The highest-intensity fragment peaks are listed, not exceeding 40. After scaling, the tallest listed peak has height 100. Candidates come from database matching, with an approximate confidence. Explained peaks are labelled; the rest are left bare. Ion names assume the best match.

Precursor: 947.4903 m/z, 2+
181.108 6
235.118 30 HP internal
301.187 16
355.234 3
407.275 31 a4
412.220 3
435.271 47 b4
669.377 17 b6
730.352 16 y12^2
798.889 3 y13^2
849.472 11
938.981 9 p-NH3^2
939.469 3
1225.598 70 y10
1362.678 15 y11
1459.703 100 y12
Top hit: ILAHPHPFNYSTINNR (90%)
Modifications: none | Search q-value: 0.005 | Stretches of unproven order: I1-A3, P7-R16

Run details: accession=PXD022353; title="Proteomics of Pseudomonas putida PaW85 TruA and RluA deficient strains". Species of origin: Pseudomonas putida KT2440. Conditions of this sample: strain: PaW85 (KT2440 isogenic); material: whole cells; genotype: wild type; medium: M9 glucose + casamino acids; time: mid-log phase. Cleavage enzyme: trypsin. For these measurements the instrument was LTQ Orbitrap XL.